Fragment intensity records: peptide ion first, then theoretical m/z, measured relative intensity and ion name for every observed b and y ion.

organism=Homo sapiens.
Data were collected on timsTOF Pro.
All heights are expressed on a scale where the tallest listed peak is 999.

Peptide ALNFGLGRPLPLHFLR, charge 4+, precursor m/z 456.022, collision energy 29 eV
286.67 864 y4^2+
288.20 500 y2
391.74 817 y6^2+
435.27 941 y3
572.33 375 y4
659.91 768 y11^2+
685.41 490 y5
688.42 999 y12^2+
767.44 884 b14^2+
782.47 605 y6
992.60 605 y8

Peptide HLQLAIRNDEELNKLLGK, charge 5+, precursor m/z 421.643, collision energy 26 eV
317.22 796 y3
336.72 195 y6^2+
379.21 830 b3
393.27 652 y7^2+
416.76 584 b7^2+
430.30 694 y4
492.29 559 b4
531.30 923 b9^2+
558.40 533 y5
563.33 821 b5
660.34 652 b11^2+
672.44 982 y6
676.41 999 b6
785.52 279 y7

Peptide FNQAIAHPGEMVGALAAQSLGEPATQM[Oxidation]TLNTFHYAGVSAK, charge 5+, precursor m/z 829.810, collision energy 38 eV
390.18 400 b3
461.21 271 b4
461.27 507 y5
532.31 571 y6
574.30 564 b5
598.78 542 b11^2+
676.82 785 b13^2+
695.37 628 y7
712.34 999 b14^2+
768.89 671 b15^2+
778.38 64 y14^2+
782.39 478 b7
804.40 642 b16^2+
839.92 535 b17^2+
903.95 442 b18^2+
936.47 335 b9
976.98 663 y18^2+
1065.51 193 b10
1070.01 549 y20^2+
1126.55 364 y21^2+
1170.07 307 y22^2+
1194.59 200 y11
1307.67 157 y12

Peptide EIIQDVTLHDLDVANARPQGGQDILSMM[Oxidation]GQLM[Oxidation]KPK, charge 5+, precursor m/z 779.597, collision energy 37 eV
243.13 990 b2
244.17 631 y2
372.26 519 y3
484.28 339 b4
519.30 443 y4
591.79 659 y10^2+
599.30 631 b5
632.38 650 y5
760.44 424 y6
781.91 848 b14^2+
817.46 914 y7
854.93 622 y15^2+
883.44 650 y16^2+
952.50 801 b17^2+
964.50 471 y8
995.99 999 y18^2+
1182.57 443 y10
1423.20 782 y26^2+

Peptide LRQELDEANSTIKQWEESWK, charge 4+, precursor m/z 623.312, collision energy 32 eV
270.19 406 b2
320.69 516 b5^2+
333.19 433 y2
378.21 383 b6^2+
398.25 429 b3
420.22 908 y3
478.25 315 b8^2+
527.29 566 b4
535.27 648 b9^2+
549.27 634 y4
560.77 575 y8^2+
617.32 484 y9^2+
640.38 410 b5
667.84 374 y10^2+
678.31 598 y5
685.85 292 b12^2+
711.36 351 y11^2+
755.40 356 b6
768.38 999 y12^2+
803.90 182 y13^2+
864.39 438 y6
868.42 524 y14^2+
884.45 447 b7
925.93 265 y15^2+
955.48 182 b8
992.45 246 y7
1069.53 274 b9
1120.54 228 y8
1334.67 269 y10
1421.71 41 y11
1606.79 379 y13